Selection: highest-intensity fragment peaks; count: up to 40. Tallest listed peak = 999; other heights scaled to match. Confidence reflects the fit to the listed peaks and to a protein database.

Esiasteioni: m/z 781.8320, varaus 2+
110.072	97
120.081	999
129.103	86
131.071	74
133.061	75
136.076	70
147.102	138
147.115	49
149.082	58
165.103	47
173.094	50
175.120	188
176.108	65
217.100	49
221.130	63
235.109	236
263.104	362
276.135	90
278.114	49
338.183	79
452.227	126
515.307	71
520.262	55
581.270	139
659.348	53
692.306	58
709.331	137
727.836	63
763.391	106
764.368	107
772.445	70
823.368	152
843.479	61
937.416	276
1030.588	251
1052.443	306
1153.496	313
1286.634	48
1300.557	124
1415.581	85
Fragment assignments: 120.081 imm(F), 136.076 imm(Y), 175.120 y(1)+, 235.109 a(2)+, 263.104 b(2)+, 278.114 internal NY, 338.183 y(2)+, 452.227 y(3)+, 581.270 y(4)+, 692.306 y(5)-NH3+, 709.331 y(5)+, 823.368 y(6)+, 937.416 y(7)+, 1052.443 y(8)+, 1153.496 y(9)+, 1300.557 y(10)+, 1415.581 y(11)+
Ranking:
- FDFTDNNQENYR (99%)
Mods: none
Formula: C67H91N19O25
Calculated monoisotopic mass: 1561.6433 Da
Bond coverage: 11 of 11
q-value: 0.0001
Protein: Mitochondrial distribution and morphology protein 32 (MDM32, Q12171)

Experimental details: Sample source (organism): Saccharomyces cerevisiae. Sample conditions: material: mitochondria; genotype: fmp40 deletion; method: Orbitrap Exploris 480, DDA positive mode. The protease used was trypsin. Acquired with HCD fragmentation.